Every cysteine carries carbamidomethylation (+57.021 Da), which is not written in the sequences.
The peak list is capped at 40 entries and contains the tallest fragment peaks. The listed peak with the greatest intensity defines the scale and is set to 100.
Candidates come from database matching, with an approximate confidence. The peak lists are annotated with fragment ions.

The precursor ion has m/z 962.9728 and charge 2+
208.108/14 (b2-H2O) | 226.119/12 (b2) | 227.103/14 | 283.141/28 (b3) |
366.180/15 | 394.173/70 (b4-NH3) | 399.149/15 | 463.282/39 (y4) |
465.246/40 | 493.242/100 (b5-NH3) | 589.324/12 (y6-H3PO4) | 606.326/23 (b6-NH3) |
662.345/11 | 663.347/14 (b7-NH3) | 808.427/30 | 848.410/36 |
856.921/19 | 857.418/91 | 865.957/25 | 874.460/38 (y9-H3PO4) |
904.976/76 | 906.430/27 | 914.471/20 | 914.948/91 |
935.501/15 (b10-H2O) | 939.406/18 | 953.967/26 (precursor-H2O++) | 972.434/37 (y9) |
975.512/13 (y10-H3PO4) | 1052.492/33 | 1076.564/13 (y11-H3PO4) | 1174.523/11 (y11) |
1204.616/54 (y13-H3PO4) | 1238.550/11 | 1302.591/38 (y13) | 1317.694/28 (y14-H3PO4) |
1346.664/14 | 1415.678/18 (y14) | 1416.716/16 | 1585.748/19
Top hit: QPGQVIGATTPSTGS(ph)PTNK(+4) - 95%
Calculated mass: 1923.9241 Da | Bond coverage: 7 of 18 | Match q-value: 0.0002 | Order not fixed by the main ion series: Q1-P2, Q4-V5, G7-A8, P11-S15, P16-K19

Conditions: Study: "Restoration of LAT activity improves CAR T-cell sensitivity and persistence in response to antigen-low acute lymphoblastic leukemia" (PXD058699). The sample originates from Homo sapiens. The sample: strain: Jurkat (CD22BBz CAR clone) co-incubated with NALM6; material: cells; time: 15 min co-incubation; extract: phosphopeptides (TiO2 and Fe-NTA enrichment); fraction: high pH fraction 11. Proteins were proteolysed with trypsin. Acquisition: HCD on Q Exactive HF-X.